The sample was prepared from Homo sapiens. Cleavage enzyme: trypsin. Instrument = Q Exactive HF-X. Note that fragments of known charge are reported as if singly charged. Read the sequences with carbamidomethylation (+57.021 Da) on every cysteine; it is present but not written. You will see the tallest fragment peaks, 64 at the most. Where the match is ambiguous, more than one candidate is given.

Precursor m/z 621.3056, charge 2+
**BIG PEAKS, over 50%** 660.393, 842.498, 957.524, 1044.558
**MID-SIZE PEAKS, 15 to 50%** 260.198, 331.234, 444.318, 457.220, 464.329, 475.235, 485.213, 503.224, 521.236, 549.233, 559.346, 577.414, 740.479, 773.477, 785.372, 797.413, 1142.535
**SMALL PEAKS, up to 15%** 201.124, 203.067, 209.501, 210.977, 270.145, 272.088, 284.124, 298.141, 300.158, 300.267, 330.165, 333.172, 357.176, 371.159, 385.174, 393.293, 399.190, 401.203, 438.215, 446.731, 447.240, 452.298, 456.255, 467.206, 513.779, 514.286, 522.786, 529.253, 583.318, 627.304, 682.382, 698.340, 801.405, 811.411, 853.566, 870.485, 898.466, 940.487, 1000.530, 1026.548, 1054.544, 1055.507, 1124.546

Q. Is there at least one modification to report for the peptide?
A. Modified: yes (phosphorylation on S4).

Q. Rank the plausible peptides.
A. VSDS[Phospho]LTDLALK (prob. 99%)

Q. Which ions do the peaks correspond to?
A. int. SD = 203.067; y2 = 260.198; b3-H2O = 284.124; int. DLA = 300.158; int. LTD = 330.165; y3 = 331.234; b4-H3PO4 = 371.159; int. TDLA = 401.203; y4 = 444.318; y10-H3PO4++ = 522.786; y5 = 559.346; y6 = 660.393; y7 = 773.477; y8-H3PO4 = 842.498; y9-H3PO4 = 957.524; y10-H3PO4 = 1044.558; y9 = 1055.507; y10 = 1142.535

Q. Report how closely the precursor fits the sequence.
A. The m/z calculates to 621.3049, so the error is +1.2 ppm.

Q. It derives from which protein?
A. Activating signal cointegrator 1 complex subunit 3 (ASCC3, Q8N3C0), residues 2192 to 2202.

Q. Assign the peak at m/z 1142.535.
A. The signal at m/z 1142.535 is annotated y10: the last 10 residues (SDSLTDLALK), charge 1+.

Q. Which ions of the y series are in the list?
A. y2, y3, y4, y5, y6, y7, y9 and y10.